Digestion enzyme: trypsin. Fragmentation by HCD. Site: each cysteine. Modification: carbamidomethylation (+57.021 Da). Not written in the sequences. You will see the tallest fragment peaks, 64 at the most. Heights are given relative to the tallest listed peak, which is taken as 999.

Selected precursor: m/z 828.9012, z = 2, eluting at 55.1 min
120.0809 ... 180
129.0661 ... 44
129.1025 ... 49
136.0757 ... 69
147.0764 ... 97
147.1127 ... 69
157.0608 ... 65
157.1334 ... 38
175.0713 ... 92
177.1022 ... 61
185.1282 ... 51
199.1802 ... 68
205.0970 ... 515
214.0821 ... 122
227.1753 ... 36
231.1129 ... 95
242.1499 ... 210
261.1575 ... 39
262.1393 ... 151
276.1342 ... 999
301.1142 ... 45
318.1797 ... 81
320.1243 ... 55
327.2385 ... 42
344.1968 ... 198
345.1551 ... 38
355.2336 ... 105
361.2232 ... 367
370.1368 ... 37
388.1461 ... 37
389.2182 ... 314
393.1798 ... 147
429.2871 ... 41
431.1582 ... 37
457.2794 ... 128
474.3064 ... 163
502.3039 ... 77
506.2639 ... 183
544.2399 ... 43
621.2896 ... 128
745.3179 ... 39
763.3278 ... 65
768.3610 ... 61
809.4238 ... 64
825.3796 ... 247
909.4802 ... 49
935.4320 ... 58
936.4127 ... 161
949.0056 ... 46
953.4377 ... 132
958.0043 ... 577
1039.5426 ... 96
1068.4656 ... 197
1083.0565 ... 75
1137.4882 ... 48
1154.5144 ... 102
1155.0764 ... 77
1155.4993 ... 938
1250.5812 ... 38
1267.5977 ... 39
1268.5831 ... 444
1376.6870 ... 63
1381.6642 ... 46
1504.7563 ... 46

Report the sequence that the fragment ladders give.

From precursor m/z 828.9012 and charge 2+, the neutral mass comes to 1655.788 Da.

y series, read from the C-terminus, starting from water plus a proton (19.018):
y1 147.1127: +128.0949 = K
y2 262.1393: +115.0266 = tentatively D
y3 393.1798: +131.0405 = M
y4 506.2639: +113.0841 = L/I
y5 621.2896: +115.0257 = D
y6 768.3610: +147.0714 = F
y7 825.3796: +57.0186 = G
y8 953.4377: +128.0581 = Q
y9 1068.4656: +115.0279 = D
y10 1155.4993: +87.0337 = S
y11 1268.5831: +113.0838 = L/I
y12 1381.6642: +113.0811 = L/I
Beyond the last y ion, up to the whole peptide (MH+): 275.13 = perhaps F + Q, or K + M(+15.99) (order unknown)

b ions read from the N-terminal end; the starting point is a proton (1.007):
b2 205.0970: +204.0897 = perhaps F + G (order unknown)
b3 276.1342: +71.0372 = A
b4 389.2182: +113.0840 = L/I
b5 502.3039: +113.0857 = L/I

The steps fix [204.0897 Da]ALLSDQGFDLM[115.0266 Da]K, where a mass stands for residues that they leave open. Read L as L or I.

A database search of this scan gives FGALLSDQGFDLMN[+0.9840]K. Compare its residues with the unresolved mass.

FG weighs 204.090, for the gap of 204.0897.
N[+0.9840] weighs 115.027, for the gap of 115.0266.
Its calculated mass is 1655.787 Da, and the precursor gives 1655.788.

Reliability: secure, 99%
Peak annotations: 276.1342 b3, 1155.4993 y10, 205.0970 b2, 1268.5831 y11, 361.2232 a4, 389.2182 b4, 825.3796 y7, 242.1499 int. GAL, 1068.4656 y9, 506.2639 y4, 120.0809 imm. F, 474.3064 a5, 936.4127 y8-NH3, 262.1393 y2, 393.1798 y3, 953.4377 y8, 621.2896 y5, 355.2336 int. GALL, 502.3039 b5, 147.1127 y1, 199.1802 int. LL-CO, 768.3610 y6, 177.1022 a2, 935.4320 y8-H2O, 320.1243 int. GFD, 185.1282 int. AL, 129.1025 y1-H2O, 1137.4882 y10-H2O, 1381.6642 y12, 301.1142 int. DQG, 129.0661 int. GA, 1250.5812 y11-H2O, 157.1334 int. AL-CO, 388.1461 int. SDQG, 227.1753 int. LL